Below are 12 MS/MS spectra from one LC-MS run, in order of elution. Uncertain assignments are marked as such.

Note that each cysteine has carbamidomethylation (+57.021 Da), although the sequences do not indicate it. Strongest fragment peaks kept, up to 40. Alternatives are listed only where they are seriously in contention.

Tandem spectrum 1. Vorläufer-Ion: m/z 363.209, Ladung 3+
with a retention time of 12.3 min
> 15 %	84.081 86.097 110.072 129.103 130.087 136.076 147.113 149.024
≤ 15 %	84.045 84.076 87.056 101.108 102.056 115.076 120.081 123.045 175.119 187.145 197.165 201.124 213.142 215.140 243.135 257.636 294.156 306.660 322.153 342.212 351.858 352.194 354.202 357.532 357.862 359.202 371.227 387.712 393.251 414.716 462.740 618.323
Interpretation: not identified

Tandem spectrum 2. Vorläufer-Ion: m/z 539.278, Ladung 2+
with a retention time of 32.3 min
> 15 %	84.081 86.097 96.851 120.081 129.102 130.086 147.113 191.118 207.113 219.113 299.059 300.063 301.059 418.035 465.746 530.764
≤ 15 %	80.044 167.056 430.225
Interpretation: unassigned

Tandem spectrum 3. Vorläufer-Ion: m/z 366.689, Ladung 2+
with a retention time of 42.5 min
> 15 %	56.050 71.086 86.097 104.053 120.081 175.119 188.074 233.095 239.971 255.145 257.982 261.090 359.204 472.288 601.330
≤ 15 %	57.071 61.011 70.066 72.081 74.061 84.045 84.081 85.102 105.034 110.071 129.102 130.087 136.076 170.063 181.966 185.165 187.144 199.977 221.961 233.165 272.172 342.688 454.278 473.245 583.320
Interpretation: unidentified

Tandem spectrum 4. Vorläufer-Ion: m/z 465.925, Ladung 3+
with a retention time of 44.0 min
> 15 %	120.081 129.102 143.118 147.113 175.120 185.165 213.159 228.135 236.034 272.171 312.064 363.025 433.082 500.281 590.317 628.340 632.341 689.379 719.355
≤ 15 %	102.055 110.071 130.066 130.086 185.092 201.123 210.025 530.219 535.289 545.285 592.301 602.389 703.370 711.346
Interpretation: VLKENPSQVEPR (prob. 80%)
Fragment ions:
mz,ion
102.055,Imm-E
175.120,y1
185.165,a2
213.159,b2
272.171,y2
500.281,y4
592.301,y10^2+
628.340,y5

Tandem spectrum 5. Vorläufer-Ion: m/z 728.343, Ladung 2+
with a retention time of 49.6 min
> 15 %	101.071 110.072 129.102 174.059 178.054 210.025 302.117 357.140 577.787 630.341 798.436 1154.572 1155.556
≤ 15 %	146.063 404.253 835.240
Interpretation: [Acetyl]-MQPSGDPAPEKEK (prob. 90%)
Fragment ions:
mz,ion
101.071,Imm-Q
129.102,y1-H2O
146.063,a1
174.059,b1
302.117,b2
357.140,PSGD internal
404.253,y3
577.787,y11^2+
630.341,y5
798.436,y7
1154.572,y11

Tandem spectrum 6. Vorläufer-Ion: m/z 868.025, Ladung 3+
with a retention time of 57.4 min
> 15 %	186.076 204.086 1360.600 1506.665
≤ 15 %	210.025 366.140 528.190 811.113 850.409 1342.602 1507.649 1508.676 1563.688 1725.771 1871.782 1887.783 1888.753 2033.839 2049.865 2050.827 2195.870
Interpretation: unknown

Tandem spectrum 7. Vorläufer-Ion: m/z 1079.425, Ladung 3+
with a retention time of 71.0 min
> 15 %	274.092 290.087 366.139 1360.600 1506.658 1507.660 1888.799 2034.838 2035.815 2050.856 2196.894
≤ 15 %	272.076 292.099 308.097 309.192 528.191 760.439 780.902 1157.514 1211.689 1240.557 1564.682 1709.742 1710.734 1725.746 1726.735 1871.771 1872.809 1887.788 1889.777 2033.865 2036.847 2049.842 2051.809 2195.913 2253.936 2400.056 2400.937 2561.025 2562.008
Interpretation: unassigned

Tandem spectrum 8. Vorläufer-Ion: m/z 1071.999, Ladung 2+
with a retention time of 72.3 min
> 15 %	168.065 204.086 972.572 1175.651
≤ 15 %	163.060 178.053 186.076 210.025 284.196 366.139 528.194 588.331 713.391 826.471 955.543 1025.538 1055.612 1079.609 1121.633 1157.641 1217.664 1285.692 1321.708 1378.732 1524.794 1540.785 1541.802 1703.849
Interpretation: unknown

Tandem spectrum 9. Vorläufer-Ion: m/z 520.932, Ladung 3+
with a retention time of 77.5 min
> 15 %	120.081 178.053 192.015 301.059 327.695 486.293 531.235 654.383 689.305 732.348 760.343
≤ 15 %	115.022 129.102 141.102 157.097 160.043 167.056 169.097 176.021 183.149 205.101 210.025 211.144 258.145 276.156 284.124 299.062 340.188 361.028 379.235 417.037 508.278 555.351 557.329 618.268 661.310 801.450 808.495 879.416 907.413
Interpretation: no confident match

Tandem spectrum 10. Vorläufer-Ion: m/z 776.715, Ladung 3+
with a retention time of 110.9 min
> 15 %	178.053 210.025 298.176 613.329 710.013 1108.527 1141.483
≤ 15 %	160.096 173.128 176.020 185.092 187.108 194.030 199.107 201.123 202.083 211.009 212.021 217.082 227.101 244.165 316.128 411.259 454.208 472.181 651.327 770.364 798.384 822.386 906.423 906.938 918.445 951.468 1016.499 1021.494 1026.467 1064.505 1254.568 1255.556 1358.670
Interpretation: VTPEEDSLVHISQASLDCTVK (prob. 85%)
Fragment ions:
mz,ion
173.128,a2
201.123,b2
298.176,b3
710.013,y19^3+
951.468,y17^2+
1021.494,y9
1064.505,y19^2+
1108.527,y10
1358.670,y12

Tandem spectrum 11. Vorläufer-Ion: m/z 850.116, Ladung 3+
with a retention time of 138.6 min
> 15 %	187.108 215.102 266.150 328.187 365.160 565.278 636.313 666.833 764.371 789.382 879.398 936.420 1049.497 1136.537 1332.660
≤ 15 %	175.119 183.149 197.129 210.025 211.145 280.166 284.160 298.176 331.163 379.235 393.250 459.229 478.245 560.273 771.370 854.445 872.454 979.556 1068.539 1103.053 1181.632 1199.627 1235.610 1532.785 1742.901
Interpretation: no peptide assigned

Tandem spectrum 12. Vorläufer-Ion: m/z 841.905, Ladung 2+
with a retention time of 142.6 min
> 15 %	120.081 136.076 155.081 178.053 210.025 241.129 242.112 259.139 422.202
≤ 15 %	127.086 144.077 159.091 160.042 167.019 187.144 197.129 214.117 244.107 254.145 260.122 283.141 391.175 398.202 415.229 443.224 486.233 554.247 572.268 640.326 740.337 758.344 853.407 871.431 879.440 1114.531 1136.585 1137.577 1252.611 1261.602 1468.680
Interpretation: unassigned

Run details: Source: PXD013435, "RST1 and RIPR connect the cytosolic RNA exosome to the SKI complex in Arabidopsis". This sample is of Arabidopsis thaliana origin. Sample details: strain: Col-0; material: flower buds. Digest: trypsin. The peptides were measured on Q Exactive.